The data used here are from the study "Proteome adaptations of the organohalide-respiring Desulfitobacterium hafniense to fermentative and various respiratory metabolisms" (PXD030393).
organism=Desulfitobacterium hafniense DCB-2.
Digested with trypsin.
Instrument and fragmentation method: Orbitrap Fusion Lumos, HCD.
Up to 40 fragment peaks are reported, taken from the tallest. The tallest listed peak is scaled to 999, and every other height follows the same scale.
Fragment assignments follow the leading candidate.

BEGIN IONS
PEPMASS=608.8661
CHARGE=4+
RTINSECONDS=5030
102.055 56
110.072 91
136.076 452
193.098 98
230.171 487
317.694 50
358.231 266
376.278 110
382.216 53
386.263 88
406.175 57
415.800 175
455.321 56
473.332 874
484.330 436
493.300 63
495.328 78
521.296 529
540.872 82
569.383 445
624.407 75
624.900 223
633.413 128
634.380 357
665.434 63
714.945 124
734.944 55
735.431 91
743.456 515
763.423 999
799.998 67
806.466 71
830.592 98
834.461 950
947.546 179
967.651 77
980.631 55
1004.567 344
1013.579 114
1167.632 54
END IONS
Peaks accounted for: 102.055 immonium E; 110.072 immonium H; 136.076 immonium Y; 230.171 whole tag; 358.231 b1+; 376.278 y1+; 406.175 int. GYQG; 415.800 y3++; 455.321 y2-H2O+; 473.332 y2+; 484.330 y4++; 493.300 a2+; 495.328 int. HK[TMT6plex]; 521.296 b2+; 540.872 y5++; 569.383 y6++; 624.900 y7-NH3++; 633.413 y7++; 634.380 b3+; 665.434 int. GIHK[TMT6plex]; 714.945 y8++; 734.944 y9-NH3++; 735.431 a4+; 743.456 y9++; 763.423 b4+; 799.998 y10++; 806.466 a5+; 830.592 y3+; 834.461 b5+; 947.546 b6+; 967.651 y4+; 1004.567 b7+; 1167.632 b8+
Sequence: [TMT6plex]-QYLEAIGYQGIHK[TMT6plex]PK[TMT6plex] 99%
PTMs: a TMT 6/10/11-plex tag on the N-terminus, a TMT 6/10/11-plex tag on K13 and a TMT 6/10/11-plex tag on K15
Monoisotopic mass: 2431.4196 Da
Bonds covered: 14 of 14
Organism: Desulfitobacterium hafniense
Observed mass: 2431.435 Da
Residues whose order the peaks leave open: none